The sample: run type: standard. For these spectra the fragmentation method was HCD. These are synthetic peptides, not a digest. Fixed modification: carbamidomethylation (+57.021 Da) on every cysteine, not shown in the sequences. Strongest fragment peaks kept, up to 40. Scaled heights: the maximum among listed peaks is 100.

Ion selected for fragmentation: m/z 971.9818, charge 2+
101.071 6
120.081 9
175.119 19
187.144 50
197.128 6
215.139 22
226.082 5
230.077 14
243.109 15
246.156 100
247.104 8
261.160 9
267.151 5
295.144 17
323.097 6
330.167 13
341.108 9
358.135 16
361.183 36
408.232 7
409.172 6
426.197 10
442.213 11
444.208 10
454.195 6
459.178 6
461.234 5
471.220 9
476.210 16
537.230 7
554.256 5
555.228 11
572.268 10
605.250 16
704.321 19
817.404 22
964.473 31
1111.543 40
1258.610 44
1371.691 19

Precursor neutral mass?
1941.949 Da, which is the difference m/z − 1.00728 multiplied by 2.

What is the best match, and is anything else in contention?
TLDNQLFFFLVEDDAR (99%)

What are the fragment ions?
{"175.119": "y1", "246.156": "y2", "361.183": "y3", "476.210": "y4", "605.250": "y5", "704.321": "y6", "817.404": "y7", "964.473": "y8", "1111.543": "y9", "1258.610": "y10", "1371.691": "y11", "215.139": "b2", "330.167": "b3", "444.208": "b4", "572.268": "b5", "197.128": "b2-H2O", "426.197": "b4-H2O", "554.256": "b5-H2O", "187.144": "a2", "230.077": "internal DN", "243.109": "internal NQ", "261.160": "internal LF", "267.151": "internal FF-CO", "295.144": "internal FF", "358.135": "internal DNQ", "442.213": "internal FFF", "471.220": "internal LDNQ", "101.071": "Imm-Q", "120.081": "Imm-F"}

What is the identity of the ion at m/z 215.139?
That peak, m/z 215.139, is b2: the first 2 residues (TL), charge 1+.